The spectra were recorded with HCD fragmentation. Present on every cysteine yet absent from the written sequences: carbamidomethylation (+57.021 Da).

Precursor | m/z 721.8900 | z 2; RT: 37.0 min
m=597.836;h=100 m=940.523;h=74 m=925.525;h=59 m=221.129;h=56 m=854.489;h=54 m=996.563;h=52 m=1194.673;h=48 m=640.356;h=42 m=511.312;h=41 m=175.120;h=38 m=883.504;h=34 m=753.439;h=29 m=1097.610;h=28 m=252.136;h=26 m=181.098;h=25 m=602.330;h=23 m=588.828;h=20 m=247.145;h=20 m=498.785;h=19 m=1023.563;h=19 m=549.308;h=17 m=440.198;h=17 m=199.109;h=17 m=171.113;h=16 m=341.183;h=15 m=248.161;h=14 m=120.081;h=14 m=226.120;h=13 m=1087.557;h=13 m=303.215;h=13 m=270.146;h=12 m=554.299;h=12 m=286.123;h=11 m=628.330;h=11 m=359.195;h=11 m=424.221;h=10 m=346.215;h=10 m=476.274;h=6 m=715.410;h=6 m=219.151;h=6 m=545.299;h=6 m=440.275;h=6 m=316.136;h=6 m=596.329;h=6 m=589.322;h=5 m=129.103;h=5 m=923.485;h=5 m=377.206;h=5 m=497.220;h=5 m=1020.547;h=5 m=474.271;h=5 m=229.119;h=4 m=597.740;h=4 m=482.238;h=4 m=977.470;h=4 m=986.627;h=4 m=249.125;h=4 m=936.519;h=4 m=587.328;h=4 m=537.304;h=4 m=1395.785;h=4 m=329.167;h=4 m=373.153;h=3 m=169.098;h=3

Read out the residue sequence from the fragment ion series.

Precursor m/z 721.8900, charge 2+, neutral mass 1441.765 Da.

The y ladder begins at 19.018 (water plus a proton) and is read from the C-terminus:
y1 175.120: +156.102 = R
y2 303.215: +128.095 = K
y3 440.275: +137.060 = H
y4 511.312: +71.037 = A
y5 640.356: +129.044 = E
y6 753.439: +113.083 = L/I
y7 854.489: +101.050 = T
y8 925.525: +71.036 = A
y9 996.563: +71.038 = A
y10 1097.610: +101.047 = T
y11 1194.673: +97.063 = P
How far from the last y ion to MH+? 248.10 = possibly F + T, or M(+15.99) + T (order not shown)

The steps fix <gap 248.10>PTAATLEAHKR, where a mass stands for residues that they leave open. L stands for leucine or isoleucine, which have the same mass.

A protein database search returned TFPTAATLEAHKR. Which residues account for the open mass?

Gap 248.10 -> TF (248.116)
Total: 1441.768 Da calculated, 1441.765 Da from the precursor.

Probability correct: 0.90
Peak annotations: 120.081 is immonium F; 171.113 is internal PT-CO; 175.120 is y1+; 181.098 is internal PT-H2O; 199.109 is internal PT; 221.129 is a2+; 249.125 is b2+; 252.136 is internal PTA-H2O; 270.146 is internal PTA; 303.215 is y2+; 341.183 is internal PTAA; 440.275 is y3+; 498.785 is y9++; 511.312 is y4+; 549.308 is y10++; 588.828 is y11-H2O++; 589.322 is y11-NH3++; 597.836 is y11++; 640.356 is y5+; 753.439 is y6+; 854.489 is y7+; 925.525 is y8+; 996.563 is y9+; 1097.610 is y10+; 1194.673 is y11+